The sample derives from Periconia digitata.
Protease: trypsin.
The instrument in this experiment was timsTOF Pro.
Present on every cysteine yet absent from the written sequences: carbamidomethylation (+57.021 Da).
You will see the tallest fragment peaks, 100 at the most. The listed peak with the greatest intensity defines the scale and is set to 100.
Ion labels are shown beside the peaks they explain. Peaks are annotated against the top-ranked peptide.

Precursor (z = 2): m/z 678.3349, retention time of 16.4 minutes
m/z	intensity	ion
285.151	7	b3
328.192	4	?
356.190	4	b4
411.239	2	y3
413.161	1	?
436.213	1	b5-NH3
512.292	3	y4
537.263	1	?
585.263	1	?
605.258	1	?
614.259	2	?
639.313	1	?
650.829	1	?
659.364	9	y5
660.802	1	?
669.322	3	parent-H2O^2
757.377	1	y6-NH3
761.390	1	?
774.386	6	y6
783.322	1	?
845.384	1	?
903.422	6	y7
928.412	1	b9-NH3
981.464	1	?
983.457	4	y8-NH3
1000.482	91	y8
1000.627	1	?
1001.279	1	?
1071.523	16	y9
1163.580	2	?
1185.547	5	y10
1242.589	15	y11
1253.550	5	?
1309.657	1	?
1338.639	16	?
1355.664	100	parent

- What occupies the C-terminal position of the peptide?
  It is arginine (R).

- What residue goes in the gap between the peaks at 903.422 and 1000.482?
  Peak-to-peak difference 97.060; matches proline (P), residue mass 97.053.

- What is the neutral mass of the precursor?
  M = (m/z − 1.00728) × 2 = 1354.655 Da.

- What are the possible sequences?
  IGNAPEDFTVHR 0.99

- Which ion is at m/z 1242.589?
  The ion y11 accounts for m/z 1242.589: the last 11 residues (GNAPEDFTVHR), charge 1+.

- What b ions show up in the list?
  b3 and b4.

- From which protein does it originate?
  2-oxoglutarate dehydrogenase, mitochondrial (PDIGIT_LOCUS3698, A0A9W4U744), residues 646 to 657.

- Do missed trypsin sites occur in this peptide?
  No missed sites.